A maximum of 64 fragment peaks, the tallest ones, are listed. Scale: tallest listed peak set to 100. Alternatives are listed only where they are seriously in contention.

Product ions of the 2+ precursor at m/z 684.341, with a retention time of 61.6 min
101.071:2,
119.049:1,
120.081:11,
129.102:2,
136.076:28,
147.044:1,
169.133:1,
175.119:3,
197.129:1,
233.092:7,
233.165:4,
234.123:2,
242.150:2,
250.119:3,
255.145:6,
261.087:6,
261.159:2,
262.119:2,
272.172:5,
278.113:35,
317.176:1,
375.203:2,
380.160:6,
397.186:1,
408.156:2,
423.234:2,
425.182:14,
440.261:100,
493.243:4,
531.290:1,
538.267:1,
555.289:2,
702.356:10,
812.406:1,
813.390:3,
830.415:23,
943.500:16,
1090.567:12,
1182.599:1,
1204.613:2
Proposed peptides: {"YNFLQFDPAPR": "99%"}
Elemental formula: C65H90N16O17; Calculated mass: 1366.6670 Da; Share of listed intensity explained: 92%; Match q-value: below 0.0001; From protein: Serine/threonine-protein phosphatase (C1LZY9); Residues: 286-296; Organism: Schistosoma mansoni; Order not fixed by the main ion series: P8-A9
Ion assignments: 175.119 -> y1, 272.172 -> y2, 440.261 -> y4, 555.289 -> y5, 702.356 -> y6, 830.415 -> y7, 943.500 -> y8, 1090.567 -> y9, 1204.613 -> y10, 278.113 -> b2, 425.182 -> b3, 538.267 -> b4, 813.390 -> b6, 255.145 -> y2-NH3, 423.234 -> y4-NH3, 812.406 -> y7-H2O, 261.087 -> b2-NH3, 408.156 -> b3-NH3, 250.119 -> a2, 397.186 -> a3, 233.165 -> internal FL-CO, 234.123 -> internal NF-CO, 242.150 -> internal LQ, 261.159 -> internal FL, 262.119 -> internal NF, 375.203 -> internal NFL, 101.071 -> imm(Q), 120.081 -> imm(F), 136.076 -> imm(Y)

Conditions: Source organism: Schistosoma mansoni. The sample was digested using trypsin.